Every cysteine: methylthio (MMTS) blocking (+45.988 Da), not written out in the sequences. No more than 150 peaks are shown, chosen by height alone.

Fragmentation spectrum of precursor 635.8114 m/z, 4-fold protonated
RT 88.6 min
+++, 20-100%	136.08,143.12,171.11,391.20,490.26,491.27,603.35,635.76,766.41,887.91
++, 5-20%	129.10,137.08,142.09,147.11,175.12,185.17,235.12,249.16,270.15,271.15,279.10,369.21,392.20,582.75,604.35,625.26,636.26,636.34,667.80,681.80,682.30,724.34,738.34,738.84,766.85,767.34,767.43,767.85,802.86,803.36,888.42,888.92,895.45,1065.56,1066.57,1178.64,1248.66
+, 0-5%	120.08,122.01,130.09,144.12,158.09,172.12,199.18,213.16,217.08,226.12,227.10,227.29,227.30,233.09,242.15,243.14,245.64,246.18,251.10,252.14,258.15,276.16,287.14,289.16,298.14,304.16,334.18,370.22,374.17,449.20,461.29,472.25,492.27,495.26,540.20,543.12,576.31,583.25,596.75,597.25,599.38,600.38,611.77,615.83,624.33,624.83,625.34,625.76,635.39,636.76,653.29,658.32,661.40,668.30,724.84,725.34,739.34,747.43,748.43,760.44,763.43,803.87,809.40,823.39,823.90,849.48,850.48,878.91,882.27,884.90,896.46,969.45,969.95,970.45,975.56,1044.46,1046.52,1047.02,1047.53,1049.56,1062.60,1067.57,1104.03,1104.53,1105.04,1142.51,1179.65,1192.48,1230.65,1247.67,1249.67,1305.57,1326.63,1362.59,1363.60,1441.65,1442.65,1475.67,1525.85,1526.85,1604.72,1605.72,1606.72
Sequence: AVYDCDSSKPHLIGIEYIVSER (99%)
Chemical formula: C111H174N28O36S2
Precursor mass error: +3.1 ppm
Matched intensity: 65%
Cleavage: one end was not made by the enzyme
Order not fixed by the main ion series: A1-V2, C5-K9, P10-H11
Explained peaks: 175.12 -> y1, 304.16 -> y2, 391.20 -> y3, 490.26 -> y4, 245.64 -> y4++, 603.35 -> y5, 766.41 -> y6, 895.45 -> y7, 1065.56 -> y9, 1178.64 -> y10, 1525.85 -> y13, 763.43 -> y13++, 1046.52 -> y18++, 1104.03 -> y19++, 171.11 -> b2, 334.18 -> b3, 449.20 -> b4, 625.26 -> b11++, 1362.59 -> b12, 681.80 -> b12++, 1475.67 -> b13, 738.34 -> b13++, 766.85 -> b14++, 823.39 -> b15++, 887.91 -> b16++, 969.45 -> b17++, 158.09 -> y1-NH3, 287.14 -> y2-NH3, 374.17 -> y3-NH3, 472.25 -> y4-H2O, 878.91 -> b16-H2O++, 143.12 -> a2, 185.17 -> int. IV-CO, 213.16 -> int. IV, 217.08 -> int. SE, 235.12 -> int. PH, 243.14 -> int. IE, 251.10 -> int. YD-CO, 279.10 -> int. YD, 461.29 -> int. PHLI, 543.12 -> int. YDCD, 136.08 -> Imm-Y, 137.08 -> Imm-Y M+1, 144.12 -> a2 M+1, 172.12 -> b2 M+1, 392.20 -> y3 M+1, 491.27 -> y4 M+1, 492.27 -> y4 M+2, 604.35 -> y5 M+1, 625.76 -> b11++ M+1, 682.30 -> b12++ M+1, 738.84 -> b13++ M+1, 739.34 -> b13++ M+2, 823.90 -> b15++ M+1, 888.42 -> b16++ M+1, 888.92 -> b16++ M+2, 896.46 -> y7 M+1, 969.95 -> b17++ M+1, 970.45 -> b17++ M+2, 1047.02 -> y18++ M+1, 1066.57 -> y9 M+1, 1067.57 -> y9 M+2, 1104.53 -> y19++ M+1, 1105.04 -> y19++ M+2, 1179.65 -> y10 M+1, 1363.60 -> b12 M+1, 1526.85 -> y13 M+1

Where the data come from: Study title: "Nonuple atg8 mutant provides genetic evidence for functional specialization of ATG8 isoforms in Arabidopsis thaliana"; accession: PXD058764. Sample species: Arabidopsis thaliana. The sample was digested using trypsin. Setup: Orbitrap Exploris 480, HCD.